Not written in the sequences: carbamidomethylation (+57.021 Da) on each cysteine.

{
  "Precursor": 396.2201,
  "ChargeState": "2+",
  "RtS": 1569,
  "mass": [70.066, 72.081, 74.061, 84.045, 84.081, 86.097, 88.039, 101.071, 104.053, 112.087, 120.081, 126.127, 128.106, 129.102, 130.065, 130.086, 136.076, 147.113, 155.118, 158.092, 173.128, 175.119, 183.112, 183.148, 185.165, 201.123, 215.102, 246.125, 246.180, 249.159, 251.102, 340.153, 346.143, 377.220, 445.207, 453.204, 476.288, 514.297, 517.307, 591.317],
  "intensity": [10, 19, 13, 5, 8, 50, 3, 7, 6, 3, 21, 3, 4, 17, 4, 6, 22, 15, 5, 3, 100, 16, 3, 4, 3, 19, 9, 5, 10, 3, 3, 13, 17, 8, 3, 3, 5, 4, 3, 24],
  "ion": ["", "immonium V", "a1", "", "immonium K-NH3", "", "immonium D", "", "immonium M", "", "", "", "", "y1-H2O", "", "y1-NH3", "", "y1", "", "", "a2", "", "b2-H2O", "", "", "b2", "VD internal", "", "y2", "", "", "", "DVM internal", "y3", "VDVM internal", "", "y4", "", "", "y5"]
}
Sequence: TVDVMVK, probability 0.99
Modifications: none
Calculated monoisotopic mass: 790.4259 Da
Error: -0.3 ppm
Matched intensity: 59%
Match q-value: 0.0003

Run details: Cleavage enzyme: trypsin.